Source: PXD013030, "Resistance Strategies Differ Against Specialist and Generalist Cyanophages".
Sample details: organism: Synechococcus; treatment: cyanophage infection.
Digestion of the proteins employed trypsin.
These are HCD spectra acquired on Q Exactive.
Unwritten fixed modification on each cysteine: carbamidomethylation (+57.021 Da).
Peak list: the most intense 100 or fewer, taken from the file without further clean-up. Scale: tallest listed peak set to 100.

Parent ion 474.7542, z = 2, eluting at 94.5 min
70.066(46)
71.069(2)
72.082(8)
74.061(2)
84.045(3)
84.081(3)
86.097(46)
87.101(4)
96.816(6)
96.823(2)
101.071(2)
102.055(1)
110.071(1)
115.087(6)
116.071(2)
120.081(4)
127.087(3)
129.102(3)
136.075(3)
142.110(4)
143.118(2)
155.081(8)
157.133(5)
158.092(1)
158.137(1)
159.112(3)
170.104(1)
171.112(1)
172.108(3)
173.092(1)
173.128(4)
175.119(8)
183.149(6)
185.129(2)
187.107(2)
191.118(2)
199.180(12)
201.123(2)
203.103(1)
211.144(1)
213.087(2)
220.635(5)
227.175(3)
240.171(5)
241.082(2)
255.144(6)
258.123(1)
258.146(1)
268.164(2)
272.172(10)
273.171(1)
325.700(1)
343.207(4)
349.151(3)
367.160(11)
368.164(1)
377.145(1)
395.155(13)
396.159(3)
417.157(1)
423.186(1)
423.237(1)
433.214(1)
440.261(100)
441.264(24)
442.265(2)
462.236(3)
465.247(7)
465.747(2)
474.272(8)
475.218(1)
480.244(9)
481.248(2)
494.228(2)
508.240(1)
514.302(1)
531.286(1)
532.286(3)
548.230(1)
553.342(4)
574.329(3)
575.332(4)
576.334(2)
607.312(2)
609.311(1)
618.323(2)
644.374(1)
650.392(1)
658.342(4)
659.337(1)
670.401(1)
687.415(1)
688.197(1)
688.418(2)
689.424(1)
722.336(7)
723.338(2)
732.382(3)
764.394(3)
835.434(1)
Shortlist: {"LLDLAM[Oxidation]EK": "90%"}
Modified residues: oxidation on M6 | Chemical formula: C41H73N9O14S | Calculated monoisotopic mass: 947.4998 Da | Share of listed intensity explained: 18% | Bond coverage: 4 of 7 | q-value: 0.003
Peak annotations: 84.045 immonium E-H2O | 84.081 immonium K-NH3 | 86.097 immonium L/I | 87.101 immonium L/I isotope | 102.055 immonium E | 129.102 y1-H2O | 199.180 a2 | 227.175 b2 | 258.146 y2-H2O | 423.186 y3 | 494.228 y4 | 607.312 y5 | 658.342 y6-CH4SO | 722.336 y6 | 723.338 y6 isotope